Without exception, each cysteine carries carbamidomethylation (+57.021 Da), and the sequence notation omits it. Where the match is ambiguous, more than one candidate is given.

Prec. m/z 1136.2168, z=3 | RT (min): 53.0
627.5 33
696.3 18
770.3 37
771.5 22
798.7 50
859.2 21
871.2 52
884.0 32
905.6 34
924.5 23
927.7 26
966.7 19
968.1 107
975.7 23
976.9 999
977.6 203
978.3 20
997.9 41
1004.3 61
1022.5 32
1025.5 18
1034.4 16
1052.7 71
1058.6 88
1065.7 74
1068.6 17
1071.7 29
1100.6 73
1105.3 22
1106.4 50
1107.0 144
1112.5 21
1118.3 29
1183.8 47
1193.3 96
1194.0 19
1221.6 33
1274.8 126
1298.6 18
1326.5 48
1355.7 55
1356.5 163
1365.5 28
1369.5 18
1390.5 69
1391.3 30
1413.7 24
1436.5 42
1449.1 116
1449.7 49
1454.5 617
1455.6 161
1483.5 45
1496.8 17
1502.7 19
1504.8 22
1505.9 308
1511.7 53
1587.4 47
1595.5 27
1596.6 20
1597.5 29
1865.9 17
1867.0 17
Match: VITAGGKPEACVDDKPQSVPYATYYWLYGSA
Confidence: 0.99
Other possibilities: none
Modifications: only the fixed ones
Molecular formula: C156H228N36O48S
Monoisotopic mass: 3405.6227 Da
Precursor error: +1.7 ppm
Cleavages seen: 19 of 30
Residues whose order the peaks leave open: V1-I2, T3-A4, G6-K7, P8-A10, C11-V12, P16-Q17, P20-Y21, A22-T23, G29-A31
Peaks accounted for: 696.3 [y6], 1022.5 [y8], 1865.9 [y16], 1112.5 [y19++], 1483.5 [y26++], 1511.7 [y27++], 1065.7 [y29+++], 627.5 [b7], 924.5 [b10], 1183.8 [b12], 1298.6 [b13], 1413.7 [b14], 884.0 [b17++], 927.7 [b18++], 976.9 [b19++], 1107.0 [b21++], 1193.3 [b23++], 1274.8 [b24++], 1356.5 [b25++], 1449.1 [b26++], 1505.9 [b27++], 1587.4 [b28++], 1058.6 [b28+++], 968.1 [b19-H2O++], 1454.5 [y12 or y25++], 1867.0 [y16 M+1]

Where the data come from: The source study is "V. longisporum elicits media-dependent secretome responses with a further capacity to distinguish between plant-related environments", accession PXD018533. Species of origin: Verticillium longisporum. The sample: strain: Vl43; material: culture supernatant (exoproteome); medium: simulated xylem medium; time: 4 days in test medium after 4 days pre-culture. The peptides come from proteins digested with trypsin. Fragment spectra were generated by CID and measured on LTQ Orbitrap Velos. Fragments were measured at unit resolution, so match them within 0.5 m/z.